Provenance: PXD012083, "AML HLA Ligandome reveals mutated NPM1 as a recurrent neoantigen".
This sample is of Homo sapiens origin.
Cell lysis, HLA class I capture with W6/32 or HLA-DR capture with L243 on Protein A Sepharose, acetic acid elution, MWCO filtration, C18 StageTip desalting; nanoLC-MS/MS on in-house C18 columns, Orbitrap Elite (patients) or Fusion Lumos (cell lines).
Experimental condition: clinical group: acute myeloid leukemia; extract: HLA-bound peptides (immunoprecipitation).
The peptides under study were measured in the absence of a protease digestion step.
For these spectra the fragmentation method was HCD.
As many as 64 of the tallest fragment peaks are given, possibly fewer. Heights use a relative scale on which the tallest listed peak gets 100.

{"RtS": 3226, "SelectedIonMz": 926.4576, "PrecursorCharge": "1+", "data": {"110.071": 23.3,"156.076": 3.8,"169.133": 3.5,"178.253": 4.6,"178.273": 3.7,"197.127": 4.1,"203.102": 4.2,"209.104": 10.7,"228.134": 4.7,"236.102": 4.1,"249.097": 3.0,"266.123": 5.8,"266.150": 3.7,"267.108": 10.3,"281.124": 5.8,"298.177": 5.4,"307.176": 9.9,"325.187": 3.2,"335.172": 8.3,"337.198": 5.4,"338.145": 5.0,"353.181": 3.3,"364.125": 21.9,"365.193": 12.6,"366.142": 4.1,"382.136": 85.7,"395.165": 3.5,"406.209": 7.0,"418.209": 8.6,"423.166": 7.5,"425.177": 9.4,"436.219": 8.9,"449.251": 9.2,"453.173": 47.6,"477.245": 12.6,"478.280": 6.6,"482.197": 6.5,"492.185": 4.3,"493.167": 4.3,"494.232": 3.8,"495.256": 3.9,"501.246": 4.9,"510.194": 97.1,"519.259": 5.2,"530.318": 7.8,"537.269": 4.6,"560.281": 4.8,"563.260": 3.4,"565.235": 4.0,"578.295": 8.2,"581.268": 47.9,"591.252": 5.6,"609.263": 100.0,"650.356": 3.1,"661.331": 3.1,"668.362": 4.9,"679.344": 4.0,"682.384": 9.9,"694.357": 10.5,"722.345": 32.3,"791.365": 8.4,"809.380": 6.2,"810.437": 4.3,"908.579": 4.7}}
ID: DEHAGVISV [confident]
Modified residues: none
Calculated monoisotopic mass: 925.4505 Da
Precursor mass error: -0.2 ppm
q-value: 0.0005
Taxon: Homo sapiens
Residues the ladder does not order: D1-E2
Fragment ions: 682.384 (y7); 382.136 (b3); 453.173 (b4); 510.194 (b5); 609.263 (b6); 722.345 (b7); 809.380 (b8); 492.185 (b5-18); 591.252 (b6-18); 791.365 (b8-18); 425.177 (a4); 482.197 (a5); 581.268 (a6); 694.357 (a7); 209.104 (HA internal); 228.134 (AGV internal); 249.097 (EH-18 internal); 266.123 (HAG internal); 267.108 (EH internal); 338.145 (EHA internal); 365.193 (HAGV internal); 395.165 (EHAG internal); 110.071 (Imm-H)